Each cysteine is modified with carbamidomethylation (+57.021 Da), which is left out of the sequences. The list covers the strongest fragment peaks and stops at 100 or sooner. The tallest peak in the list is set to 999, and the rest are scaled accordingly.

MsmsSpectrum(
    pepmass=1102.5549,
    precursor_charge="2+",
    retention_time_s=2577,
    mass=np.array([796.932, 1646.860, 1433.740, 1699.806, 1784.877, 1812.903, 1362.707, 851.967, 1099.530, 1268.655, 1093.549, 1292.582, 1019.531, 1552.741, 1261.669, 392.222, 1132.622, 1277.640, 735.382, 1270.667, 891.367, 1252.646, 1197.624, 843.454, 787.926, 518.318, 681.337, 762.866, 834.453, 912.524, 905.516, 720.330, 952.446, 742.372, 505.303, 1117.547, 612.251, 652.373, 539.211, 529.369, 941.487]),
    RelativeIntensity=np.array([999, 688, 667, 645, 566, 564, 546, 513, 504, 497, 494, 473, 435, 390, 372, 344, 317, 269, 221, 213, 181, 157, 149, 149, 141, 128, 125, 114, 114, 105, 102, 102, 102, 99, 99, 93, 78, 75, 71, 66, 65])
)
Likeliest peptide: MAFFDPSRPQDFLFISGTK
Conf.: 90%
Modified residues: none
Monoisotopic mass: 2203.0772 Da
Mass error: +8.2 ppm
Share of listed intensity explained: 39%
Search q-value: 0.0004
Protein: ATP sulfurylase 1, chloroplastic (APS1, Q9LIK9)
Measured neutral mass: 2203.095 Da
Residues the ladder does not order: M1-D5, P6-R8, P9-D11, S16-K19
Peak identities: 392.22 [y(4)], 505.30 [y(5)], 652.37 [y(6)], 912.52 [y(8)], 796.93 [y(14)^2], 612.25 [b(5)], 952.45 [b(8)], 1292.58 [b(11)], 720.33 [b(12)^2], 1552.74 [b(13)], 1699.81 [b(14)], 1812.90 [b(15)], 787.93 [y(14)-H2O^2], 1093.55 [parent-H2O^2], 681.34 [int PSRPQD]

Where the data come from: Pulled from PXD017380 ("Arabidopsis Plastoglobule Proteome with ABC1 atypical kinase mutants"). The sample derives from Arabidopsis thaliana. Cleaved with trypsin. What were the spectra measured on? Q Exactive.